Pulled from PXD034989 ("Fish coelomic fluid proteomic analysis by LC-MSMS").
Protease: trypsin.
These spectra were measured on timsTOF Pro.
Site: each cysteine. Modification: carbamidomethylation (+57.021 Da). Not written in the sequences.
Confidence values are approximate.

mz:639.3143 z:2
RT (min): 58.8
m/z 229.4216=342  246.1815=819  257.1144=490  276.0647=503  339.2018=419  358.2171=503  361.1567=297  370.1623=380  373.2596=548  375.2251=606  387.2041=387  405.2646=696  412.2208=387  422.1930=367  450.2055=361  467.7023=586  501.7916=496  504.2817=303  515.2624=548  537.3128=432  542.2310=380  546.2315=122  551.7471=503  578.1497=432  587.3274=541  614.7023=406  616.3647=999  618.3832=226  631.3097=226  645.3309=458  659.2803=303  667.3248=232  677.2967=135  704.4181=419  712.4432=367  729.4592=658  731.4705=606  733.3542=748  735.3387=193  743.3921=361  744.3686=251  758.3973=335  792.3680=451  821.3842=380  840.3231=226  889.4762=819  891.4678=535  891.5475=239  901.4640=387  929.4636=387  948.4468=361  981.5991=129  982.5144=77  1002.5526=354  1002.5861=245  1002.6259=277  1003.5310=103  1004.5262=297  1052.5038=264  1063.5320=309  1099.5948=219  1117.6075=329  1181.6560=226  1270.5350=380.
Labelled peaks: y(2) = 246.18 | b(2) = 276.06 | a(3) = 361.16 | y(3) = 375.23 | int. ICL = 387.20 | y(8) 2+ = 501.79 | int. CLLQ = 515.26 | y(5) = 616.36 | y(6) = 729.46 | y(7) = 889.48 | y(8) = 1002.55 | y(9)-H2O = 1099.59 | y(9) = 1117.61
Top candidate: CDICLLQEVK, probability 99%
Mass error: -1.2 ppm
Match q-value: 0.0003
Observed mass: 1276.614 Da